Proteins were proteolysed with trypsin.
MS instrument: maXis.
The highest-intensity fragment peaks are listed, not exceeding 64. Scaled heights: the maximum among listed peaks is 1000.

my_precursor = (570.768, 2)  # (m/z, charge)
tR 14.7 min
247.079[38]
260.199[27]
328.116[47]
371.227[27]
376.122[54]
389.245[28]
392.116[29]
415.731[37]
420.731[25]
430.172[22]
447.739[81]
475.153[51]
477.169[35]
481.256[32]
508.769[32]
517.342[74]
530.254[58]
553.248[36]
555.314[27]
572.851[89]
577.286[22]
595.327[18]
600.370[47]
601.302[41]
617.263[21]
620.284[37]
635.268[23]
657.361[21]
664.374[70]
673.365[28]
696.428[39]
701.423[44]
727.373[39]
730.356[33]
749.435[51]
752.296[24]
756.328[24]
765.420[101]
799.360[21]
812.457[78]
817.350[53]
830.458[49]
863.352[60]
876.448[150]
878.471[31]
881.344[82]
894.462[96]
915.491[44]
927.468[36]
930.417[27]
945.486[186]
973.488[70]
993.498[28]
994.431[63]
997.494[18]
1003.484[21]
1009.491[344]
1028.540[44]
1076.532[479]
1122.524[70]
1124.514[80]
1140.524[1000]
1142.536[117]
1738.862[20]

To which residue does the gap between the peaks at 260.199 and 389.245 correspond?
The gap amounts to 129.046; the matching residue is glutamate (E) at residue mass 129.043.

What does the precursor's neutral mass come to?
Take the m/z, subtract 1.00728, multiply what remains by 2, and you get 1139.521 Da.

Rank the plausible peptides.
#1 MDETM[+15.9949]KELK	99%

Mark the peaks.
| m/z | ion |
|---|---|
| 260.199 | y2 |
| 389.245 | y3 |
| 517.342 | y4 |
| 664.374 | y5 |
| 765.420 | y6 |
| 894.462 | y7 |
| 447.739 | y7(2+) |
| 1009.491 | y8 |
| 247.079 | b2 |
| 376.122 | b3 |
| 477.169 | b4 |
| 752.296 | b6 |
| 881.344 | b7 |
| 994.431 | b8 |
| 371.227 | y3-H2O |
| 701.423 | y6-CH4SO |
| 876.448 | y7-H2O |
| 817.350 | b7-CH4SO |

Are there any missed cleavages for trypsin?
1 left uncut: after K6.